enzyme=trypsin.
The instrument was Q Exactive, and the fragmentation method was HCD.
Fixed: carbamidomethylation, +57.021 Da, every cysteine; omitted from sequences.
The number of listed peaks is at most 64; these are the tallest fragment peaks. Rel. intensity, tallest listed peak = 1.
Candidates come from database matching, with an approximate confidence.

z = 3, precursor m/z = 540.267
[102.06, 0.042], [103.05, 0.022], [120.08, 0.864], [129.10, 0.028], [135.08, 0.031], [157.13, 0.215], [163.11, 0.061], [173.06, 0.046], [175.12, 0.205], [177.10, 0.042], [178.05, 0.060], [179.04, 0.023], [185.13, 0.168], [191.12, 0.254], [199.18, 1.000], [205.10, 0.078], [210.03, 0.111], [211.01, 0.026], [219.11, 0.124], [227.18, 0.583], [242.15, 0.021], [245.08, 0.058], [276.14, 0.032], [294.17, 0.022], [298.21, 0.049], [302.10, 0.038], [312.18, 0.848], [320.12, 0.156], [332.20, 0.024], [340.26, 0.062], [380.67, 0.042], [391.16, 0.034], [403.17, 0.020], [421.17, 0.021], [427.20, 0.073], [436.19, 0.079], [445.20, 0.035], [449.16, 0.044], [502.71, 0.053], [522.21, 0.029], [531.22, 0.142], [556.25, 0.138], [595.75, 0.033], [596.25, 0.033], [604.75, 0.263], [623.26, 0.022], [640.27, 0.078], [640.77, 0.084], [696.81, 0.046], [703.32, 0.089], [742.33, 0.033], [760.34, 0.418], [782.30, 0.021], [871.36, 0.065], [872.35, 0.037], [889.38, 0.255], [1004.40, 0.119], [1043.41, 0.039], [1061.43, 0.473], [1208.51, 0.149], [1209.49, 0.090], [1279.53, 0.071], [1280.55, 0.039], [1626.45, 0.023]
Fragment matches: 175.12 (y1), 312.18 (y2), 427.20 (y3), 556.25 (y4), 703.32 (y5), 760.34 (y6), 380.67 (y6^2+), 889.38 (y7), 445.20 (y7^2+), 1004.40 (y8), 502.71 (y8^2+), 1061.43 (y9), 531.22 (y9^2+), 1208.51 (y10), 604.75 (y10^2+), 1279.53 (y11), 640.27 (y11^2+), 696.81 (y12^2+), 227.18 (b2), 340.26 (b3), 294.17 (y2-H2O), 742.33 (y6-H2O), 871.36 (y7-H2O), 872.35 (y7-NH3), 436.19 (y7-H2O^2+), 522.21 (y9-H2O^2+), 595.75 (y10-H2O^2+), 199.18 (a2), 157.13 (internal-LA-CO), 173.06 (internal-GD), 177.10 (internal-FG-CO), 185.13 (internal-LA), 191.12 (internal-AF-CO), 205.10 (internal-FG), 219.11 (internal-AF), 245.08 (internal-DE), 276.14 (internal-AFG), 298.21 (internal-LLA), 302.10 (internal-GDE), 320.12 (internal-FGD), 391.16 (internal-AFGD), 449.16 (internal-FGDE), 102.06 (Imm-E), 120.08 (Imm-F), 596.25 (y10-H2O^2+ iso1), 640.77 (y11^2+ iso1)
Proposed sequence: LLLAFGDEGFEDHR (very strong)
Bond coverage: 12 of 13 | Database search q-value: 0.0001 | Precursor neutral mass: 1617.779 Da | Order taken from the database: none